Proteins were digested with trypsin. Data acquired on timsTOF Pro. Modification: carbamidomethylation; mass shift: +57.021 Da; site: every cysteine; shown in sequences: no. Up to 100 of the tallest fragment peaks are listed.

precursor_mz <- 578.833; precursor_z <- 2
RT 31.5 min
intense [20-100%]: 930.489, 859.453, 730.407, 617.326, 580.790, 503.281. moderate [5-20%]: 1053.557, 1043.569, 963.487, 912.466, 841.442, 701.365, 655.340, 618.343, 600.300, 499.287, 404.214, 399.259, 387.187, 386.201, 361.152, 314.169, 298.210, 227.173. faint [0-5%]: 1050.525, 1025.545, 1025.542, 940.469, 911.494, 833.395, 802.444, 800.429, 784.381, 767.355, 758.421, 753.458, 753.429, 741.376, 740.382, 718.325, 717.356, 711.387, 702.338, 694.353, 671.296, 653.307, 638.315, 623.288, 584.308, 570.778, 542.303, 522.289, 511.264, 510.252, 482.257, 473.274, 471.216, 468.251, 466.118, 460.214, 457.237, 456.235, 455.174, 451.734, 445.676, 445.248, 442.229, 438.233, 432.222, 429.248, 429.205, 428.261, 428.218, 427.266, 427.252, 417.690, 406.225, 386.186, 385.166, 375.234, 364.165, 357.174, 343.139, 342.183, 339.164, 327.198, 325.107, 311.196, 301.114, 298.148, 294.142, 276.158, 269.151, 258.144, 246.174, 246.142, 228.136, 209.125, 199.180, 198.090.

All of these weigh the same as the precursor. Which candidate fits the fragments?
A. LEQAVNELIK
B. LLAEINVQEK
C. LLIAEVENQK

(B)

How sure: 99%
Peak annotations: 276.158 -> y2; 404.214 -> y3; 503.281 -> y4; 617.326 -> y5; 730.407 -> y6; 859.453 -> y7; 930.489 -> y8; 1043.569 -> y9; 522.289 -> y9(2+); 227.173 -> b2; 298.210 -> b3; 427.252 -> b4; 753.458 -> b7; 258.144 -> y2-H2O; 386.201 -> y3-H2O; 387.187 -> y3-NH3; 600.300 -> y5-NH3; 841.442 -> y7-H2O; 912.466 -> y8-H2O; 457.237 -> y8-NH3(2+); 1025.545 -> y9-H2O; 199.180 -> a2; 399.259 -> a4; 228.136 -> IN internal; 314.169 -> LAE internal; 339.164 -> EIN-H2O internal; 357.174 -> EIN internal; 471.216 -> NVQE internal